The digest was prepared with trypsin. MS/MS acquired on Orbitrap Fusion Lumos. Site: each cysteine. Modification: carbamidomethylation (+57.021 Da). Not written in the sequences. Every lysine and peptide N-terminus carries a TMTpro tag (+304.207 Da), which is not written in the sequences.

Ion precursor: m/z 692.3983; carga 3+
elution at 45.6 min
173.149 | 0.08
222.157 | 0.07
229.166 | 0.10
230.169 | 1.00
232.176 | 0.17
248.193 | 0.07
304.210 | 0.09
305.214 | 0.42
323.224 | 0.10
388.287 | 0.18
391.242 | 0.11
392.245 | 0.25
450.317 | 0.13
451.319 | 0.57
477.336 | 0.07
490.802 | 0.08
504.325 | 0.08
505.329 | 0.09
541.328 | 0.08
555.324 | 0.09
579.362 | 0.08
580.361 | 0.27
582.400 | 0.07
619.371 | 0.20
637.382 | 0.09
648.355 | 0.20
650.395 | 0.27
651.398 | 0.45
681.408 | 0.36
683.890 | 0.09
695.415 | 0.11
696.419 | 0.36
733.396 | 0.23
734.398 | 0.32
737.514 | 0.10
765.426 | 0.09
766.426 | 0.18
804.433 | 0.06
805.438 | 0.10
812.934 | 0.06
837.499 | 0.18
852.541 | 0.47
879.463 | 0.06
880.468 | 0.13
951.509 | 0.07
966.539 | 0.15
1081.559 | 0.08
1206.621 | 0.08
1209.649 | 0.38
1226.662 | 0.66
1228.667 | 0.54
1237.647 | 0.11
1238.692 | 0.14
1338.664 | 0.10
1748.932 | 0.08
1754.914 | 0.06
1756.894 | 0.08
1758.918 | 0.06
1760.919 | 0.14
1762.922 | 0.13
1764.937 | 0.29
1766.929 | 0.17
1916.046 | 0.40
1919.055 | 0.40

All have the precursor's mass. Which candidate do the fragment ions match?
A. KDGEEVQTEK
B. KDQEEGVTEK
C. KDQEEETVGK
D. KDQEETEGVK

Answer B: KDQEEGVTEK.

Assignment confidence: 0.99
Fragment ions: {"305.21": "intact tag", "451.32": "y1", "490.80": "b3^2+", "555.32": "b4^2+", "580.36": "y2", "648.36": "b6^2+", "681.41": "y3", "737.51": "b1", "812.93": "b9^2+", "837.50": "y5", "852.54": "b2", "966.54": "y6", "1206.62": "y8-NH3", "1238.69": "b5", "1338.66": "y9"}